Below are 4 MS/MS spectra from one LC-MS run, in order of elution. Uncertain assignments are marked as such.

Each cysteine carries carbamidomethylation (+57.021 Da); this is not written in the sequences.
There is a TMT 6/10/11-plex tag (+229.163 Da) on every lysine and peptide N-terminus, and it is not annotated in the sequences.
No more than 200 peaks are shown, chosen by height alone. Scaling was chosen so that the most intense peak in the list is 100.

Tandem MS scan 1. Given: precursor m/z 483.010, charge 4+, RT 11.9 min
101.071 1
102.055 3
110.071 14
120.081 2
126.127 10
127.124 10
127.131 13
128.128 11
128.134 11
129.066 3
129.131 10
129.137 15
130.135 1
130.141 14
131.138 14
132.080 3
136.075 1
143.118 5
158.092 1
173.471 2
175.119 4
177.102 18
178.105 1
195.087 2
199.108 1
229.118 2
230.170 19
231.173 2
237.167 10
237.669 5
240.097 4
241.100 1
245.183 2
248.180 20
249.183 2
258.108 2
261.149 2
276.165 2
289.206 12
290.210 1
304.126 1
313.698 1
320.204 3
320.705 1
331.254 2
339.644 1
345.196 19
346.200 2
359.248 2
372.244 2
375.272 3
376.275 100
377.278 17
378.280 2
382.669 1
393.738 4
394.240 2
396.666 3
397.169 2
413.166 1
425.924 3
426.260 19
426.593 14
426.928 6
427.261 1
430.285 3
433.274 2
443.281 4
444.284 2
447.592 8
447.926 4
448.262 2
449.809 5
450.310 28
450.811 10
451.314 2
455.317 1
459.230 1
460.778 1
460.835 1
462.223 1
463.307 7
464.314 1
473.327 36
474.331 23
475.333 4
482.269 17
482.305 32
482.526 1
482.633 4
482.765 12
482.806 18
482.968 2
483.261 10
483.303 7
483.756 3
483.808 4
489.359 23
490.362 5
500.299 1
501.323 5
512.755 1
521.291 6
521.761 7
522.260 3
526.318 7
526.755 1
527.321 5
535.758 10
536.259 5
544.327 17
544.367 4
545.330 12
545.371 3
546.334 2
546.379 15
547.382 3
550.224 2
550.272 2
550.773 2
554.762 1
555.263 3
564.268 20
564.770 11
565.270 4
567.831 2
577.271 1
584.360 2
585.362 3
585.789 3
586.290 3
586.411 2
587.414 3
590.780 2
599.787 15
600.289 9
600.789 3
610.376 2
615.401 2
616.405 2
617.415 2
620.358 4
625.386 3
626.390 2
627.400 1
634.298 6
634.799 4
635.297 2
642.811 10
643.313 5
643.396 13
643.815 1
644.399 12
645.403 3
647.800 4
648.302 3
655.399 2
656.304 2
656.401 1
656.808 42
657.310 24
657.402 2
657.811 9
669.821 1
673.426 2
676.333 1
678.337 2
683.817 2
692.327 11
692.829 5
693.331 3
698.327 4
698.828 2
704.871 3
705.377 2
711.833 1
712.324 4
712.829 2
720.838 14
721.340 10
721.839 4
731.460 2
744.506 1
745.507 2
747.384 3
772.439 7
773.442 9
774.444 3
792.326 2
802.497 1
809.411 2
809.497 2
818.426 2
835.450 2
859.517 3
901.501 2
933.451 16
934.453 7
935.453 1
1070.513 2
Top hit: unassigned

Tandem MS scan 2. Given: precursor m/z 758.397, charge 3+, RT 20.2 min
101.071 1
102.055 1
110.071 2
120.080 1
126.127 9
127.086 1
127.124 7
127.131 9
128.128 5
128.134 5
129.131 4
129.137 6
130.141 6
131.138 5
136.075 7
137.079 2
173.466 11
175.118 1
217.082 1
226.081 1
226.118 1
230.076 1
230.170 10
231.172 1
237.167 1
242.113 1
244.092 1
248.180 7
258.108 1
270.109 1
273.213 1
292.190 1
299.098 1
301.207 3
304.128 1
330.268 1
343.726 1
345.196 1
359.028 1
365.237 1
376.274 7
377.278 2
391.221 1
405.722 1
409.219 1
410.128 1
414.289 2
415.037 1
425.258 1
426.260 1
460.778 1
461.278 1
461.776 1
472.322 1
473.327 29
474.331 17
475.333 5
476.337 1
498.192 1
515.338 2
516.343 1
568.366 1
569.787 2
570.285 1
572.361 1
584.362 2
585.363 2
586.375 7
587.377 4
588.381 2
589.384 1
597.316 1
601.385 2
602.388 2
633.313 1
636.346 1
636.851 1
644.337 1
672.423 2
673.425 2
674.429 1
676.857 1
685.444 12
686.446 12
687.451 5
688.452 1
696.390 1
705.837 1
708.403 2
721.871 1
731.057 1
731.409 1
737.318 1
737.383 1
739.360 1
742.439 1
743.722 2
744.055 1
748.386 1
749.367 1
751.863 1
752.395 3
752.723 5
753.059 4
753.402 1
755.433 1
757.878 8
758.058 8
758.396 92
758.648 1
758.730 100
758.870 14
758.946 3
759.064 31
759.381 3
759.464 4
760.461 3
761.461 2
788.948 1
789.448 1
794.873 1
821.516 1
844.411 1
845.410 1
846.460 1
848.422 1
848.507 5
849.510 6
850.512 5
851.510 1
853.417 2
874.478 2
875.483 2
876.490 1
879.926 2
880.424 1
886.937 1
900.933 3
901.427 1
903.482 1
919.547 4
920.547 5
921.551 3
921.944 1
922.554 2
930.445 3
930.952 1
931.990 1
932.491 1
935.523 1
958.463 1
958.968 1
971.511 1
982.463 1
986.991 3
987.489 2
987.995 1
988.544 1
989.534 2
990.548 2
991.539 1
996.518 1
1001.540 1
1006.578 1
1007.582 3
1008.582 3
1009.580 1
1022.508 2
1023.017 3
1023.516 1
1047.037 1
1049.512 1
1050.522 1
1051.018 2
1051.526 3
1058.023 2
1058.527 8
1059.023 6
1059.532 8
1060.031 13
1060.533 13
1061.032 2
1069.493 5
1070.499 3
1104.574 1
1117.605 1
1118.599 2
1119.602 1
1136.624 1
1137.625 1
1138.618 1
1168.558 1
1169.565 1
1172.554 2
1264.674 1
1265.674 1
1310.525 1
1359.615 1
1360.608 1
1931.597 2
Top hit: ALTAVYASEQNDSAQPK, carrying a sodium ion in place of a proton (+21.982 Da) at an undetermined site
Confidence: good
From protein: Glutathione S-transferase kappa (CTHT_0002970, G0RZH4)
Labelled peaks: 376.274 y1 | 473.327 y2 | 237.167 y2^2+ | 601.385 y3 | 672.423 y4 | 874.478 y6 | 794.873 y12^2+ | 844.411 y13^2+ | 879.926 y14^2+ | 930.445 y15^2+ | 986.991 y16^2+ | 301.207 b1 | 414.289 b2 | 515.338 b3 | 586.375 b4 | 685.444 b5 | 848.507 b6 | 919.547 b7 | 1006.578 b8 | 584.362 y3-NH3 | 921.944 y15-NH3^2+ | 568.366 b4-H2O | 273.213 a1 | 752.395 precursor-H2O^3+ | 752.723 precursor-NH3^3+ | 758.396 precursor^3+ | 226.118 int. QP | 230.076 int. ND | 101.071 immonium Q | 136.075 immonium Y | 230.170 whole tag | 126.127 reporter | 127.124 reporter | 127.131 reporter | 128.128 reporter | 128.134 reporter | 129.131 reporter | 129.137 reporter | 130.141 reporter | 131.138 reporter | 137.079 immonium Y isotope | 231.172 whole tag isotope | 377.278 y1 isotope | 474.331 y2 isotope | 475.333 y2 2nd isotope | 476.337 y2 3rd isotope | 516.343 b3 isotope | 587.377 b4 isotope | 588.381 b4 2nd isotope | 589.384 b4 3rd isotope | 673.425 y4 isotope | 674.429 y4 2nd isotope | 753.059 precursor-NH3^3+ isotope | 758.730 precursor^3+ isotope | 759.064 precursor^3+ 2nd isotope | 875.483 y6 isotope | 876.490 y6 2nd isotope | 880.424 y14^2+ isotope | 920.547 b7 isotope | 921.551 b7 2nd isotope | 922.554 b7 3rd isotope | 930.952 y15^2+ isotope | 987.489 y16^2+ isotope | 987.995 y16^2+ 2nd isotope

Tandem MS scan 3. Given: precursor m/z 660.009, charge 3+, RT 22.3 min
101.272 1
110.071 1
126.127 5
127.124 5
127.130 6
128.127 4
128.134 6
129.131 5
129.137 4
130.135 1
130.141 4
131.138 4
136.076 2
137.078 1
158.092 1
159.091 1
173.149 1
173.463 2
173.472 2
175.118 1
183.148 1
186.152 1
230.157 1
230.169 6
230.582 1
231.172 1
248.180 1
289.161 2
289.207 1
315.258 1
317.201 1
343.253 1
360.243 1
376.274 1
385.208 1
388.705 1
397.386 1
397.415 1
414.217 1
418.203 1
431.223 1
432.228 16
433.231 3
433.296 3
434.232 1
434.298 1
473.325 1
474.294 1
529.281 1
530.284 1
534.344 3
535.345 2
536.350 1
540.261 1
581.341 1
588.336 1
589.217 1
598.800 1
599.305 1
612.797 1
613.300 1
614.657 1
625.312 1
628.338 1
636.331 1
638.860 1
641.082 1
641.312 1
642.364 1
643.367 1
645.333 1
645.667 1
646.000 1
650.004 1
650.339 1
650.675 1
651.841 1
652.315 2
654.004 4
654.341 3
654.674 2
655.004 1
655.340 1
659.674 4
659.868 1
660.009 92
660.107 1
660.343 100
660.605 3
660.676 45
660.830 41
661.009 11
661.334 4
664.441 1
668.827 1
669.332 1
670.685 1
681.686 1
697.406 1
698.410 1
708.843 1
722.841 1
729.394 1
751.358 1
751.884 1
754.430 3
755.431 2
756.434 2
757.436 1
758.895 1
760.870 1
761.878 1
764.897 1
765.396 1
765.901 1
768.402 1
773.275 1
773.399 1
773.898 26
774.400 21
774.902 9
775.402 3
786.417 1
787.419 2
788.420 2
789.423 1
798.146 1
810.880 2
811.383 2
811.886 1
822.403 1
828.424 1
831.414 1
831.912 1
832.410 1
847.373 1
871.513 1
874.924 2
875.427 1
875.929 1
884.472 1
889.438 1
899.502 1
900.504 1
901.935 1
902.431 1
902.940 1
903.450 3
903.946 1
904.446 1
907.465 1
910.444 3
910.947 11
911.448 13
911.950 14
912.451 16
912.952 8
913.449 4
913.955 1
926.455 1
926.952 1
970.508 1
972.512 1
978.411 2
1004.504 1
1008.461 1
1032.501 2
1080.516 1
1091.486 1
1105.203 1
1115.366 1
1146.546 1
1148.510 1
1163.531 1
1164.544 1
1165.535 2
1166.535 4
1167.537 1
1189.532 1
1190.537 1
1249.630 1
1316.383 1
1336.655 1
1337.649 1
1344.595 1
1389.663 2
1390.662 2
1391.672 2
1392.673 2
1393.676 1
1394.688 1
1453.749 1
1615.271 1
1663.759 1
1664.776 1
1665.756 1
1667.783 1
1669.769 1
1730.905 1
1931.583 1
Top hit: SDPLSGISSEGYTGK, carrying a sodium ion in place of a proton (+21.982 Da) at an undetermined site
Confidence: good
From protein: Cytochrome c oxidase polypeptide V (CTHT_0001220, G0RZ05)
Labelled peaks: 376.274 y1 | 433.296 y2 | 534.344 y3 | 697.406 y4 | 754.430 y5 | 540.261 y8^2+ | 1249.630 y10 | 625.312 y10^2+ | 1336.655 y11 | 668.827 y11^2+ | 773.898 y13^2+ | 831.414 y14^2+ | 317.201 b1 | 432.228 b2 | 529.281 b3 | 642.364 b4 | 729.394 b5 | 786.417 b6 | 899.502 b7 | 764.897 y13-H2O^2+ | 822.403 y14-H2O^2+ | 414.217 b2-H2O | 768.402 b6-H2O | 289.207 a1 | 654.004 precursor-H2O^3+ | 660.009 precursor^3+ | 136.076 immonium Y | 230.169 whole tag | 126.127 reporter | 127.124 reporter | 127.130 reporter | 128.127 reporter | 128.134 reporter | 129.131 reporter | 129.137 reporter | 130.135 reporter | 130.141 reporter | 131.138 reporter | 137.078 immonium Y isotope | 231.172 whole tag isotope | 433.231 b2 isotope | 434.232 b2 2nd isotope | 434.298 y2 isotope | 530.284 b3 isotope | 535.345 y3 isotope | 536.350 y3 2nd isotope | 654.341 precursor-H2O^3+ isotope | 654.674 precursor-H2O^3+ 2nd isotope | 655.004 precursor-H2O^3+ 3rd isotope | 660.343 precursor^3+ isotope | 660.676 precursor^3+ 2nd isotope | 661.009 precursor^3+ 3rd isotope | 669.332 y11^2+ isotope | 698.410 y4 isotope | 755.431 y5 isotope | 756.434 y5 2nd isotope | 757.436 y5 3rd isotope | 765.396 y13-H2O^2+ isotope | 765.901 y13-H2O^2+ 2nd isotope | 774.400 y13^2+ isotope | 774.902 y13^2+ 2nd isotope | 775.402 y13^2+ 3rd isotope | 831.912 y14^2+ isotope | 832.410 y14^2+ 2nd isotope | 1337.649 y11 isotope

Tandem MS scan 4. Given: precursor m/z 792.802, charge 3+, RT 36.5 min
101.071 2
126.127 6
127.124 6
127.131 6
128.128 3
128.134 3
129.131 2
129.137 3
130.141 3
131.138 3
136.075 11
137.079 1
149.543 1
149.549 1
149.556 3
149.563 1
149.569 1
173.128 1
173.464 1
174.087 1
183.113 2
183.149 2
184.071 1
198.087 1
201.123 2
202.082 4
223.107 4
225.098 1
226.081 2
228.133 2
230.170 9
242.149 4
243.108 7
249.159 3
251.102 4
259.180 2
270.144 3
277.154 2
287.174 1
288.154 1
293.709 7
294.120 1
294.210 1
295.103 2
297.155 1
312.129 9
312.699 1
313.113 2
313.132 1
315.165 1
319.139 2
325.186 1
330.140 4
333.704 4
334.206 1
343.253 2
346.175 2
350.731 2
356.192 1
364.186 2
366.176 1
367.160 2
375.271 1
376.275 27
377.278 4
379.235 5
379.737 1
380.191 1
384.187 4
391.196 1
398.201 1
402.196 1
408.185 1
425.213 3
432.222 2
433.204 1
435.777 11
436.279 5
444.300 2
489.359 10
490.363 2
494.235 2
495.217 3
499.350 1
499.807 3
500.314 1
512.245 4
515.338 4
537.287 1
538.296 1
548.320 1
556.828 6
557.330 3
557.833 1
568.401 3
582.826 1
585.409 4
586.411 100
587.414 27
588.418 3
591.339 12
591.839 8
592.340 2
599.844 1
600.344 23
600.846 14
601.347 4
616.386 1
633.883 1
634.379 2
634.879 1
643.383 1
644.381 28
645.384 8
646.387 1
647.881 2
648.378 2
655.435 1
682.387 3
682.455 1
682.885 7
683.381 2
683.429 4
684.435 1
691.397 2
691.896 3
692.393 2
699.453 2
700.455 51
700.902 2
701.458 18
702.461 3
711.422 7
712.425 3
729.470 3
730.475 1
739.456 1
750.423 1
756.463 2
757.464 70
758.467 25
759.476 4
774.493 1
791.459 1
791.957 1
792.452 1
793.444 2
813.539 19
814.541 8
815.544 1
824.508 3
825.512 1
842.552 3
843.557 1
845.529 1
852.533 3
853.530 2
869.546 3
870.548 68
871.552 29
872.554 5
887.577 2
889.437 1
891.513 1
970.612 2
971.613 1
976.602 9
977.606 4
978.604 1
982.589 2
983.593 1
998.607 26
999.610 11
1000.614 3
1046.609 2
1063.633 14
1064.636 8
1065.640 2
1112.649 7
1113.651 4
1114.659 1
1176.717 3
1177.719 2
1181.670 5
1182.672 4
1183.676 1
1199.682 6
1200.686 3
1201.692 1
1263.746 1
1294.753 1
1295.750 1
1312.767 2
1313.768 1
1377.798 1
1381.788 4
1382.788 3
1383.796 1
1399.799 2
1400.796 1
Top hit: LTAELIQNSLSYLNPLK selected as M+1
Confidence: firm
Cleavages seen: 16 of 16 | From protein: U2 small nuclear ribonucleoprotein A' (CTHT_0034680, G0S6F0)
Labelled peaks: 376.275 y1 | 489.359 y2 | 586.411 y3 | 293.709 y3^2+ | 700.455 y4 | 350.731 y4^2+ | 813.539 y5 | 976.602 y6 | 1063.633 y7 | 1176.717 y8 | 1263.746 y9 | 1377.798 y10 | 343.253 b1 | 444.300 b2 | 515.338 b3 | 644.381 b4 | 757.464 b5 | 870.548 b6 | 998.607 b7 | 1112.649 b8 | 1199.682 b9 | 1312.767 b10 | 1399.799 b11 | 568.401 y3-H2O | 683.429 y4-NH3 | 1046.609 y7-NH3 | 739.456 b5-H2O | 852.533 b6-H2O | 1181.670 b9-H2O | 1294.753 b10-H2O | 1381.788 b11-H2O | 616.386 a4 | 729.470 a5 | 842.552 a6 | 970.612 a7 | 173.128 int. SL-CO | 174.087 int. NS-CO | 183.113 int. SL-H2O | 184.071 int. NS-H2O | 201.123 int. SL | 202.082 int. NS | 223.107 int. SY-CO | 228.133 int. LN | 242.149 int. IQ | 243.108 int. QN | 249.159 int. YL-CO | 251.102 int. SY | 270.144 int. SLS-H2O | 277.154 int. YL | 288.154 int. SLS | 297.155 int. NSL-H2O | 312.129 int. QNS-H2O | 315.165 int. NSL | 325.186 int. LNP | 330.140 int. QNS | 346.175 int. LSY-H2O | 356.192 int. IQN | 364.186 int. LSY | 391.196 int. YLN | 402.196 int. NSLS | 101.071 immonium Q | 136.075 immonium Y | 230.170 whole tag | 126.127 reporter | 127.124 reporter | 127.131 reporter | 128.128 reporter | 128.134 reporter | 129.131 reporter | 129.137 reporter | 130.141 reporter | 131.138 reporter | 137.079 immonium Y isotope | 294.210 y3^2+ isotope | 313.132 int. QNS-H2O isotope | 377.278 y1 isotope | 490.363 y2 isotope | 587.414 y3 isotope | 588.418 y3 2nd isotope | 645.384 b4 isotope | 646.387 b4 2nd isotope | 684.435 y4-NH3 isotope | 701.458 y4 isotope | 702.461 y4 2nd isotope | 730.475 a5 isotope | 758.467 b5 isotope | 759.476 b5 2nd isotope | 814.541 y5 isotope | 815.544 y5 2nd isotope | 843.557 a6 isotope | 853.530 b6-H2O isotope | 871.552 b6 isotope | 872.554 b6 2nd isotope | 971.613 a7 isotope | 977.606 y6 isotope | 978.604 y6 2nd isotope | 999.610 b7 isotope | 1000.614 b7 2nd isotope | 1064.636 y7 isotope | 1065.640 y7 2nd isotope | 1113.651 b8 isotope | 1114.659 b8 2nd isotope | 1177.719 y8 isotope | 1182.672 b9-H2O isotope | 1183.676 b9-H2O 2nd isotope | 1200.686 b9 isotope | 1201.692 b9 2nd isotope | 1295.750 b10-H2O isotope | 1313.768 b10 isotope | 1382.788 b11-H2O isotope | 1383.796 b11-H2O 2nd isotope | 1400.796 b11 isotope

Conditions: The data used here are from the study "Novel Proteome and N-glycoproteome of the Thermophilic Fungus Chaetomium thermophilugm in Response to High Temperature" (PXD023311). Sample source (organism): Thermochaetoides thermophila. Sample details: strain: CGMCC 3.17990; material: mycelium; medium: CCM medium; time: 3 days growth; temperature: 30, 50 and 55 °C mixed in one TMT set; fraction: 16. The protein sample was treated with trypsin for digestion. The spectra come from Q Exactive Plus, and fragmentation was by HCD.